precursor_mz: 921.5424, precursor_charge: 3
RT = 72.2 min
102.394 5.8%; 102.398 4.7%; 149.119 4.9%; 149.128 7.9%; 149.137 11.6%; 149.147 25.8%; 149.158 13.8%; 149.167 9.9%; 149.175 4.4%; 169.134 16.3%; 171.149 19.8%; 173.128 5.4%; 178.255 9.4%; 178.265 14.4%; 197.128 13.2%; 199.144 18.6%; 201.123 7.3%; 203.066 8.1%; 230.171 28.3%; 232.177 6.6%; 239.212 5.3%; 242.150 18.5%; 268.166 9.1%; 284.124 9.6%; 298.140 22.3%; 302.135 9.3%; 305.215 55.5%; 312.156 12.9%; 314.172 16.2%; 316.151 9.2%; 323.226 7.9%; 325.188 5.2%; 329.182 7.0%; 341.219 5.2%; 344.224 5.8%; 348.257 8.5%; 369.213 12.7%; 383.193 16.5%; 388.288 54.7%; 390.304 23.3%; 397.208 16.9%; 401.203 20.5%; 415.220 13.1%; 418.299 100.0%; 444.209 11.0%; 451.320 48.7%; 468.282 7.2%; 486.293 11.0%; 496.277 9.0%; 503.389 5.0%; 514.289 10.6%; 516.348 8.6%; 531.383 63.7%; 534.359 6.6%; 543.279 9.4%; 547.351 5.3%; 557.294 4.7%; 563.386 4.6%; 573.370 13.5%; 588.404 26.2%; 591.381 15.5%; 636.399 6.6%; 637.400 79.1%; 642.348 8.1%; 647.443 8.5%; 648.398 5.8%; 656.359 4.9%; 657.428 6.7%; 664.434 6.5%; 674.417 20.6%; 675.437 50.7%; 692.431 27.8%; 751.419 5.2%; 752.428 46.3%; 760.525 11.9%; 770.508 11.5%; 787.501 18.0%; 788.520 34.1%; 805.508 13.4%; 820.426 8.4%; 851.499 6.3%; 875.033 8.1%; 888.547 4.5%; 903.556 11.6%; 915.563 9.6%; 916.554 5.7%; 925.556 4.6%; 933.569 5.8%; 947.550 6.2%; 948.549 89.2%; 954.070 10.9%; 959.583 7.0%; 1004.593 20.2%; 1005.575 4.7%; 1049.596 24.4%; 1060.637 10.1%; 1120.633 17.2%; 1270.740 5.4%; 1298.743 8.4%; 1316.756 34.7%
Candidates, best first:
1. VVDSLQLTGTK[TMTpro]PVATPVDWK[TMTpro] (0.99)
Mass error: +6.5 ppm; Bond coverage: 17 of 19; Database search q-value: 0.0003; Protein match: Peroxiredoxin-6 (Prdx6, O08709); Species: Mus musculus; Order not fixed by the main ion series: P12-V13
Ions assigned:
a2 171.149
b2 199.144
internal-PVA 268.166
internal-VDS-18 284.124
internal-DSL-18 298.140
internal-VDS 302.135
cleaved tag 305.215
internal-PVD 312.156
b3 314.172
internal-DSL 316.151
internal-SLQ 329.182
internal-PVAT 369.213
b4-18 383.193
b4 401.203
internal-VDSL 415.220
internal-DSLQ 444.209
y1 451.320
a5 486.293
b5-18 496.277
b5 514.289
internal-GTK[TMTpro]-18 573.370
internal-GTK[TMTpro] 591.381
y2 637.400
b6 642.348
internal-TGTK[TMTpro] 692.431
y3 752.428
y4 851.499
y10^2+ 875.033
y11-18^2+ 916.554
y11^2+ 925.556
b16-18^2+ 947.550
y5 948.549
y12^2+ 954.070
y13^2+ 1004.593
y6 1049.596
y7 1120.633
y9-18 1298.743
y9 1316.756

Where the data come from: Sample origin: Mus musculus. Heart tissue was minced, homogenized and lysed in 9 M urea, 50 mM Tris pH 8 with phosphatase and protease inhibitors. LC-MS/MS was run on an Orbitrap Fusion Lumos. Recorded for this sample: material: heart. The protease used was trypsin. For these measurements the instrument was Orbitrap Fusion Lumos and fragmentation was done by HCD.